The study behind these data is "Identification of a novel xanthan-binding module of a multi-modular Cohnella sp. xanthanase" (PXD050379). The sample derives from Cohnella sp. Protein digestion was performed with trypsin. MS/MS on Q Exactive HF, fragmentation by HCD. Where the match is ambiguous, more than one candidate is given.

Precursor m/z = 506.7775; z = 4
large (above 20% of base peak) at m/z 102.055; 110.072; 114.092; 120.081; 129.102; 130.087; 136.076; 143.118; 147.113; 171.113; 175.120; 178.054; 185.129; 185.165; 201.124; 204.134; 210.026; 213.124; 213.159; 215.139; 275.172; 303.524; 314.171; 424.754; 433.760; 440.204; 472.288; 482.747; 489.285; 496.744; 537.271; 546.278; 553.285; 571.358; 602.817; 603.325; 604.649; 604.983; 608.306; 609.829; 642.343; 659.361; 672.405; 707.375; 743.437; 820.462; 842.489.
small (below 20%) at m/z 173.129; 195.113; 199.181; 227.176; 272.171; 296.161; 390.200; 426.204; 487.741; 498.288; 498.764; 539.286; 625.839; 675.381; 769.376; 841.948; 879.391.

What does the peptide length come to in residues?
A total of 18 residues.

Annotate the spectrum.
  102.055 imm(E)
  110.072 imm(H)
  120.081 imm(F)
  129.102 y1-H2O+
  130.087 y1-NH3+
  147.113 y1+
  185.165 a2+
  204.134 y2+
  213.159 b2+
  275.172 y3+
  390.200 y4+
  537.271 y5+
  546.278 b9++
  602.817 b10++
  604.649 y16+++
  604.983 y16+++ 13C
  608.306 y6+
  642.343 y17+++
  659.361 b11++
  707.375 y7+
  820.462 y8+
  841.948 y15++

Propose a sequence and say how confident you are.
VLEEERPTHLIVAFDAGK [high, 99%]

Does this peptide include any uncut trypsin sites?
None present.

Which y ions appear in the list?
y1, y2, y3, y4, y5, y6, y7, y8, y15, y16 and y17.